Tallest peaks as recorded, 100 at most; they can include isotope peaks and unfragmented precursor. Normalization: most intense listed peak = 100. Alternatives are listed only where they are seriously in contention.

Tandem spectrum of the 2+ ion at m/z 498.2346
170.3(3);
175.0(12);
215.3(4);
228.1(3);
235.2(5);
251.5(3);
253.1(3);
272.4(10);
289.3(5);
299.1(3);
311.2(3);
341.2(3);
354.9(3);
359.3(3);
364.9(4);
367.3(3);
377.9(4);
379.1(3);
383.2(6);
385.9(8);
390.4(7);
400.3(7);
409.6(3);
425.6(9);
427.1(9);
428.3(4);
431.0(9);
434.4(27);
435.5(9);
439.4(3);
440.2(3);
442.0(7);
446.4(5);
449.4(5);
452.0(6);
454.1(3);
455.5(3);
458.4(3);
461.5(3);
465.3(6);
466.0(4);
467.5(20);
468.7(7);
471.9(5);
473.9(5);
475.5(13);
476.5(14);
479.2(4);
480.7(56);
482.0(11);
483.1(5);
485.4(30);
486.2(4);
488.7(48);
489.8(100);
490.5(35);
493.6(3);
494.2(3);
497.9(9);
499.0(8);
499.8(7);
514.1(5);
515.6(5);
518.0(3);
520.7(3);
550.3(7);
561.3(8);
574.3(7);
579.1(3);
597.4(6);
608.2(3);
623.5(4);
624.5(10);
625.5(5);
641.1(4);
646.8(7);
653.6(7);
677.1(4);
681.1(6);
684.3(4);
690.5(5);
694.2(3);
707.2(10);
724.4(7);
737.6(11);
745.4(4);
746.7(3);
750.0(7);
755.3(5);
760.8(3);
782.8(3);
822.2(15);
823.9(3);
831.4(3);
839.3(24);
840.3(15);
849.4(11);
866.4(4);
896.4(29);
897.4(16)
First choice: VGDYDEAVK (prob. 0.99)
Modified residues: none
Molecular formula: C43H66N10O17
Calculated monoisotopic mass: 994.4607 Da
Precursor error: -6.1 ppm
Backbone bonds with an ion: 6 of 8
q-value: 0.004
From protein: UDP-N-acetylmuramoylalanine--D-glutamate ligase (murD, A0A2A5TG47)
Neutral mass: 994.455 Da
Order not fixed by the main ion series: E6-V8
Peak assignments:
561.3: y5
724.4: y6
839.3: y7
896.4: y8
550.3: b5
849.4: b8
831.4: b8-18
840.3: y7 M+1
897.4: y8 M+1

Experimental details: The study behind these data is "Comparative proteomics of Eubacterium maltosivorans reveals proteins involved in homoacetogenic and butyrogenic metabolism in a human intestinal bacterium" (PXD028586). The sample material stems from Eubacterium maltosivorans. Conditions of this sample: material: cells; time: late exponential phase. The peptides result from digestion with trypsin. The spectra come from LTQ Orbitrap, and fragmentation was by CID. Fragments were measured at unit resolution, so match them within 0.5 m/z.